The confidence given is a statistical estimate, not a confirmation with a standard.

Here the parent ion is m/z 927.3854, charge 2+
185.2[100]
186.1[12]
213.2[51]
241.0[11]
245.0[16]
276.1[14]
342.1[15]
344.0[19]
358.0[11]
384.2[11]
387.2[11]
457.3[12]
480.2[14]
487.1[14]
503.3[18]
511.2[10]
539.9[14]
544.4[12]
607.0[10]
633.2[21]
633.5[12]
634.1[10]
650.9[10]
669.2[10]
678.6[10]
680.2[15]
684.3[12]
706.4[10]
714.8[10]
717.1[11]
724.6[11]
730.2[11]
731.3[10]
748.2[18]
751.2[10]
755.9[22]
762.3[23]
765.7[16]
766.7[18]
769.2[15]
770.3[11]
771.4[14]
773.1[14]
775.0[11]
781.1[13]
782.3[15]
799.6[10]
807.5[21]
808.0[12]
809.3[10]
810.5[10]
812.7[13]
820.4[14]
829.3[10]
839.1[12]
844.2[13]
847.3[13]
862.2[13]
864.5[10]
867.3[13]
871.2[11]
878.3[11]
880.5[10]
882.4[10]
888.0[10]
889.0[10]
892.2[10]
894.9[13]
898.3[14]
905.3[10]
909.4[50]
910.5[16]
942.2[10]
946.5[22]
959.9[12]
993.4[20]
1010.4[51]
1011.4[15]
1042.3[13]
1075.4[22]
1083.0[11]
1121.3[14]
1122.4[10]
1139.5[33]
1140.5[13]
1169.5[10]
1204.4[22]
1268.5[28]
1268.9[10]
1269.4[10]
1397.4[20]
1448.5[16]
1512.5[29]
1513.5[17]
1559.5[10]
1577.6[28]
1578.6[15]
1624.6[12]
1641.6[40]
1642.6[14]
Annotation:
y2 +EK	276.1
y5 +NNE	633.2
y6 +E	762.3
y7 +M[+15.9949]	909.4
y8 +T	1010.4
y9 +E	1139.5
y10 +E	1268.5
y11 +E	1397.4
y12 +D	1512.5
y13 +E	1641.6
b2 +IV	213.2
b3 +E	342.1
b4 +D	457.3
y8-17	993.4
a2	185.2
y7 isotope	910.5
y8 isotope	1011.4
y9 isotope	1140.5
y12 isotope	1513.5
y13 isotope	1642.6
Putative peptide: IVEDEEETM[+15.9949]ENNEEK (prob. 99%)
Mods: oxidation on M9 | Formula: C73H116N18O36S | Monoisotopic mass: 1852.7520 Da | Precursor error: +2.3 ppm | Cleavages seen: 10 of 14 | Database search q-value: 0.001 | From protein: Bcl-2-associated transcription factor 1 (BCLAF1, Q9NYF8) | Protein positions: 897-911 | Precursor neutral mass: 1852.756 Da | Peptide ends: one end was not made by the enzyme | Order taken from the database: I1-V2, N11-E13, E14-K15

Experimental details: The sample under study is from Homo sapiens. Conditions of this sample: clinical group: ovarian surgery patients. Peptides were produced with trypsin as the protease. Mass spectrometer: Orbitrap Eclipse. Fragmentation method: HCD. MS2 resolution: low (0.5 m/z tolerance).